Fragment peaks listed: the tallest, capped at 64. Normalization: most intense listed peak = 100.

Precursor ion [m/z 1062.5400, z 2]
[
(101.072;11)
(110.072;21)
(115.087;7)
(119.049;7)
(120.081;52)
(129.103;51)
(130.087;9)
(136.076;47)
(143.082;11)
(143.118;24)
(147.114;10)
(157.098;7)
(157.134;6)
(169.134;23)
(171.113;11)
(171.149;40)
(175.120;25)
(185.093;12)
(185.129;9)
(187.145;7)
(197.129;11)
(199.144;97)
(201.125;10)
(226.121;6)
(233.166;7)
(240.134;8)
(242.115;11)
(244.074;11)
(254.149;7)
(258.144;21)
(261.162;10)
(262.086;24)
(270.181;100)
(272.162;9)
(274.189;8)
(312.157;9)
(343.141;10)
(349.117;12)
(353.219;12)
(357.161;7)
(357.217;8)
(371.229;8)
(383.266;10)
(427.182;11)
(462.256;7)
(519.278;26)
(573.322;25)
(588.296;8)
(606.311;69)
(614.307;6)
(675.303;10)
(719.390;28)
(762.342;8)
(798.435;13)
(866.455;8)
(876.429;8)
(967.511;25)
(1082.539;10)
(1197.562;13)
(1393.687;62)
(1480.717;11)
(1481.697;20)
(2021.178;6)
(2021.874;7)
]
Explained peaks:
147.11,y1 +K
462.26,y4 +SLD
519.28,y5 +G
606.31,y6 +S
719.39,y7 +I
866.46,y8 +F
967.51,y9 +T
1082.54,y10 +D
1197.56,y11 +D
1393.69,y13 +PV
1480.72,y14 +S
143.08,b1 +(+43.01)-V
129.10,y1-H2O
130.09,y1-NH3
357.22,y3-H2O
588.30,y6-H2O
115.09,a1
240.13,internal ISG-H2O
254.15,internal ALS-H2O
258.14,internal ISG
272.16,internal ALS
312.16,internal PVD
371.23,internal VALS
427.18,internal PVDD
675.30,internal PVDDTF
120.08,imm F
Rank 1: (+43.01)-VVALSMSPVDDTFISGSLDK
P(correct): 90%
Mods: carbamylation on the N-terminus
Elemental formula: C92H150N22O33S
Calculated mass: 2123.0456 Da
Precursor mass error: +9.3 ppm
Share of listed intensity explained: 42%
Bond coverage: 12 of 19
Taxon: Homo sapiens
Precursor neutral mass: 2123.065 Da
Residues the ladder does not order: V2-M6, P8-V9, S17-D19

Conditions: The sample originates from Homo sapiens. Recorded for this sample: strain: HUVEC (primary human umbilical vein endothelial cells); material: endothelial cells; treatment: interleukin 1-beta; extract: nuclear protein fraction; method: label-free DDA, Q Exactive. The digesting enzyme was trypsin. How were the ions fragmented? By HCD.